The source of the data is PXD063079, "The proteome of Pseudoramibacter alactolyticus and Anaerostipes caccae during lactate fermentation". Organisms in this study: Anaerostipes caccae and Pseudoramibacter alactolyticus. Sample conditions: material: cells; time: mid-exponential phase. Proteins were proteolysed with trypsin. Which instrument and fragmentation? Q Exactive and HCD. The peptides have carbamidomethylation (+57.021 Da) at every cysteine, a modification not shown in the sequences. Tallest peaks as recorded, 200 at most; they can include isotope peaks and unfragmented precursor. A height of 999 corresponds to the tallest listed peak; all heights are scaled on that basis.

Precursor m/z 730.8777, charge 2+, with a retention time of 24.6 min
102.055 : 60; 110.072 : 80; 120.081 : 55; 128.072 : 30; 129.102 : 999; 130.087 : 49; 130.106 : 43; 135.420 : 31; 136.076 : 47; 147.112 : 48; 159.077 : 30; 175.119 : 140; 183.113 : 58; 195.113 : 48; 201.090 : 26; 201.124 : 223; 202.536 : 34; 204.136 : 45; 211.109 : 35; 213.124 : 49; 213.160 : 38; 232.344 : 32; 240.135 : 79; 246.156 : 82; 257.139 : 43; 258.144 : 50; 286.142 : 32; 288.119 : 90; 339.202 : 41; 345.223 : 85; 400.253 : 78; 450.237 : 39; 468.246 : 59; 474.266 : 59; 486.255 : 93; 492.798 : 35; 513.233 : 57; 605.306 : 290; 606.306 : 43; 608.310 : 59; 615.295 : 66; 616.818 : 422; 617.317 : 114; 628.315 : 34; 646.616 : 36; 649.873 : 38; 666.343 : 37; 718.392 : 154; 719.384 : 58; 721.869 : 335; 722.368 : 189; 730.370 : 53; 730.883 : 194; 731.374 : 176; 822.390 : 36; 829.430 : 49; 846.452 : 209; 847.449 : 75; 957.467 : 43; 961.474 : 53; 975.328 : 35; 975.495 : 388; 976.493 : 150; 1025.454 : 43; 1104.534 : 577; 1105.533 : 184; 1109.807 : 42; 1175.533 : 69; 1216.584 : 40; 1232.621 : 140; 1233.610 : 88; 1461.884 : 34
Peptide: EVKEEQIMEVAR
Estimated confidence: 0.99
Other candidates: none
Modified residues: none; Formula: C61H105N17O22S; Error: +4.6 ppm; Explained intensity: 57%; Backbone bonds with an ion: 10 of 11; Protein: Glycerol dehydrogenase (ANACAC_02454, B0MFB9); Residues: 314-325; Organism: Anaerostipes caccae
Fragment annotation:
mz,ion
102.055,a1
175.119,y1
201.124,a2
211.109,b2-H2O
240.135,internal KE-H2O
246.156,y2
258.144,internal KE
339.202,b3-H2O
345.223,y3
468.246,b4-H2O
474.266,y4
486.255,b4
605.306,y5
606.306,y5 iso1
615.295,b5
616.818,y10++
617.317,y10++ iso1
718.392,y6
721.869,precursor-H2O++
722.368,precursor-H2O++ iso1
829.430,y7-NH3
846.452,y7
847.449,y7 iso1
975.495,y8
976.493,y8 iso1
1104.534,y9
1105.533,y9 iso1
1232.621,y10